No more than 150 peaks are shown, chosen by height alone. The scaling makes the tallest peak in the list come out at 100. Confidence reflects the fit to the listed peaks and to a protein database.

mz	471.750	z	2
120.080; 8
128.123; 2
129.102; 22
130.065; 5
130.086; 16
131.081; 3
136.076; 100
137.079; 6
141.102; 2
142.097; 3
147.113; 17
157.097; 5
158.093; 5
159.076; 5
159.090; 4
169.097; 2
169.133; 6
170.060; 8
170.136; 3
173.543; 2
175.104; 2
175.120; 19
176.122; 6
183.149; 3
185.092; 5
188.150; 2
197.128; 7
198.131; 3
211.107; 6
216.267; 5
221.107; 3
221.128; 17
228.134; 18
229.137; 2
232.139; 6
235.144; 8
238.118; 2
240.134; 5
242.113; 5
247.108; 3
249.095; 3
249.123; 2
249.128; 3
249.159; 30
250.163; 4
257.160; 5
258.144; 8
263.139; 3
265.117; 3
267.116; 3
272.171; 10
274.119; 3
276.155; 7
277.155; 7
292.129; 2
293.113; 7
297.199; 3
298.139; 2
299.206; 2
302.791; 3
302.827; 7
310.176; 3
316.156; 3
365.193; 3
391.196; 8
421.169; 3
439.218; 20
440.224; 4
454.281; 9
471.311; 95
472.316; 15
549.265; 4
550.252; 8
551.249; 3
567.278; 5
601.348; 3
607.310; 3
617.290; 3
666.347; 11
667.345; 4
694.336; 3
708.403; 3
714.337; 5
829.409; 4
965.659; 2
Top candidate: LYVQYEK
Estimated confidence: firm
Modified residues: none | Elemental formula: C45H67N9O13 | Monoisotopic mass: 941.4858 Da | Matched intensity: 48% | Species: Proteus mirabilis | Neutral mass: 941.485 Da
Identified fragments:
* 147.11 = y(1)
* 276.16 = y(2)
* 439.22 = y(3)
* 567.28 = y(4)
* 666.35 = y(5)
* 829.41 = y(6)
* 277.16 = b(2)
* 129.10 = y(1)-18
* 130.09 = y(1)-17
* 258.14 = y(2)-18
* 549.27 = y(4)-18
* 550.25 = y(4)-17
* 249.16 = a(2)
* 228.13 = int. VQ
* 235.14 = int. YV-28
* 263.14 = int. YV
* 265.12 = int. YE-28
* 292.13 = int. QY
* 293.11 = int. YE
* 391.20 = int. YVQ
* 421.17 = int. QYE
* 136.08 = immonium Y
* 137.08 = immonium Y+i
* 229.14 = int. VQ+i
* 250.16 = a(2)+i
* 440.22 = y(3)+i
* 667.35 = y(5)+i

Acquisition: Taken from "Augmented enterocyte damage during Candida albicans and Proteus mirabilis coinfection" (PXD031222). Organisms in this study: Candida albicans and Proteus mirabilis HI4320. Conditions of this sample: strain: HI4320; medium: KBM cell culture medium; treatment: none (unconditioned medium); time: 5 h. enzyme=trypsin. Run on Q Exactive HF.